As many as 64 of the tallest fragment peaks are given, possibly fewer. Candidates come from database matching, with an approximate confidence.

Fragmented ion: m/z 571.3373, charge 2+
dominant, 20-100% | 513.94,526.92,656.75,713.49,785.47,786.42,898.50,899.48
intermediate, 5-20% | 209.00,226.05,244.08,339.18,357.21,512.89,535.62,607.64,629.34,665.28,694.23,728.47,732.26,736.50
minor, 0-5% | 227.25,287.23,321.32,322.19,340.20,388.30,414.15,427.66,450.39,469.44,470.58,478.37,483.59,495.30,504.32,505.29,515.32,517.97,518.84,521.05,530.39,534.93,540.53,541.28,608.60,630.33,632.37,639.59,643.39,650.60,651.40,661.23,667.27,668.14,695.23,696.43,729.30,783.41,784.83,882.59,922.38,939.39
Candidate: DKIGVNRVGIA - 0.99
Mods: none
Chemical formula: C49H88N16O15
Calculated monoisotopic mass: 1140.6615 Da
Precursor error: -1.3 ppm
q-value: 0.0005
From protein: Homocitrate synthase, mitochondrial (lys4, Q9Y823)
Protein's organism: Schizosaccharomyces pombe
Measured neutral mass: 1140.660 Da
Order taken from the database: G9-I10
Matched peaks: 226.05: b(2)-H2O | 244.08: b(2) | 339.18: b(3)-H2O | 357.21: b(3) | 414.15: b(4) | 495.30: b(5)-H2O | 513.94: y(10)(2+) | 515.32: y(5) | 526.92: b(10)(2+) | 629.34: y(6) | 630.33: y(6) iso1 | 728.47: y(7) | 729.30: y(7) iso1 | 783.41: b(7) | 785.47: y(8) | 786.42: y(8) iso1 | 882.59: b(8) | 898.50: y(9) | 899.48: y(9) iso1

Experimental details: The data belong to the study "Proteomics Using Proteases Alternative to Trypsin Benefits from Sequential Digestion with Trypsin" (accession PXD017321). Biological source: Schizosaccharomyces pombe OY26. Experimental condition: strain: oy26; material: whole cell lysate; extract: in-gel digest with AspN. The protease here was Asp-N. The peptide ions were fragmented by CID; the mass spectrometer was LTQ Orbitrap Elite. Low-resolution MS/MS; allow 0.5 m/z on fragment masses.